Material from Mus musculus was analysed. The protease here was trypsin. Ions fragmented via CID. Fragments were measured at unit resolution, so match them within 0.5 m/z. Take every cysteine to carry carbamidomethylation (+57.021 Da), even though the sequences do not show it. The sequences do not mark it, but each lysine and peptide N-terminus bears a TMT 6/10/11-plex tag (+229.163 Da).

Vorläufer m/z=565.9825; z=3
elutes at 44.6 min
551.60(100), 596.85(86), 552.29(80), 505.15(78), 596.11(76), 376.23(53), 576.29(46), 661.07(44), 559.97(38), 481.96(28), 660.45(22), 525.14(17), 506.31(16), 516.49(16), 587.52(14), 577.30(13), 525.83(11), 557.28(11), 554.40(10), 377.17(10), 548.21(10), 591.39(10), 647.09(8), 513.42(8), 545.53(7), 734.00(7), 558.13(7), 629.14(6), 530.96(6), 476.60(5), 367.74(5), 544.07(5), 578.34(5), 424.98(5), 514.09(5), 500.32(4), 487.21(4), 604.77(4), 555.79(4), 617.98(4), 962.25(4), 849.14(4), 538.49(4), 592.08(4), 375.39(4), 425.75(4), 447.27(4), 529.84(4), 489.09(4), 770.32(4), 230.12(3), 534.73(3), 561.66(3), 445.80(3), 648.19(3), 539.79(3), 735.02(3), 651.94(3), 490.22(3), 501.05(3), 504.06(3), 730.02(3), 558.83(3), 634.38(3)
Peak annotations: 367.74 (y5++), 376.23 (y1), 377.17 (y1 isotope), 481.96 (b6++), 505.15 (y2), 506.31 (y2 isotope), 516.49 (b7-H2O++), 525.14 (b7++), 551.60 (b8-H2O++), 559.97 (parent-H2O+++), 576.29 (y3), 577.30 (y3 isotope), 587.52 (b9-H2O++), 596.11 (b9++), 661.07 (b10++)
Likeliest peptide: QEYQALSAAEK 99%
Mass error: +0.7 ppm
Intensity explained: 57%
Protein match: Small ribosomal subunit protein mS27 (Mrps27, Q8BK72)
Residues: 403-413
Organism: Mus musculus
Observed mass: 1694.926 Da